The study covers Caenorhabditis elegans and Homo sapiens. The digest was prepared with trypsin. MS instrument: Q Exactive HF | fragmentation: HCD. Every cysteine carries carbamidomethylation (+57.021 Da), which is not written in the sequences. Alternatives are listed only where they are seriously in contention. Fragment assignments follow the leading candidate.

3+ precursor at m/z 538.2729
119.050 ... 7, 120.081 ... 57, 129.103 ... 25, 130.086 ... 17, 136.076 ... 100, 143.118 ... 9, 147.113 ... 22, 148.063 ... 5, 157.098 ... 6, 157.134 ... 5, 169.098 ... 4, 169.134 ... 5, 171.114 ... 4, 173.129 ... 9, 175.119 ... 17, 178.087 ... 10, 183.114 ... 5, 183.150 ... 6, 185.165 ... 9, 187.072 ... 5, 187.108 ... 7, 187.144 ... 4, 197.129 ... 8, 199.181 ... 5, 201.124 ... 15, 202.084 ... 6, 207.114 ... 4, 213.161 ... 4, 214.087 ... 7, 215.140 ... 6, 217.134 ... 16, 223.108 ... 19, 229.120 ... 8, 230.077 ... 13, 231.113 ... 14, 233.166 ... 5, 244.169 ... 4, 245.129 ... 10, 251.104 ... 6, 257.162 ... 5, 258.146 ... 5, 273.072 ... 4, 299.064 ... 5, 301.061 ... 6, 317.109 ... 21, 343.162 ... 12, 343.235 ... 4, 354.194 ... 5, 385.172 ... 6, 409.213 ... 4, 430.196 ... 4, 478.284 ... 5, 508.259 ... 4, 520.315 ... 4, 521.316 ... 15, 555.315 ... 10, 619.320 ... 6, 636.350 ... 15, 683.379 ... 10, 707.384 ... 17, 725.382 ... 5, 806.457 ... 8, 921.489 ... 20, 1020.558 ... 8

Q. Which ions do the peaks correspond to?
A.
- 147.11: y1 +K
- 521.32: y4 +AFR
- 636.35: y5 +D
- 707.38: y6 +A
- 354.19: y6++
- 806.46: y7 +V
- 921.49: y8 +D
- 1020.56: y9 +V
- 725.38: y13++
- 251.10: b2 +YS
- 129.10: y1-H2O
- 130.09: y1-NH3
- 217.13: y3-NH3++
- 619.32: y5-NH3
- 223.11: a2
- 143.12: int VA-CO
- 171.11: int VA
- 185.17: int LV-CO
- 187.07: int AD
- 201.12: int DL-CO
- 202.08: int SN
- 213.16: int LV
- 229.12: int DL
- 230.08: int ND
- 317.11: int SND
- 343.16: int NDL
- 430.20: int SNDL
- 120.08: imm(F)
- 136.08: imm(Y)

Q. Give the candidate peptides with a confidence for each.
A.
1. YSNDLVDVADAFRK (confidence 0.99)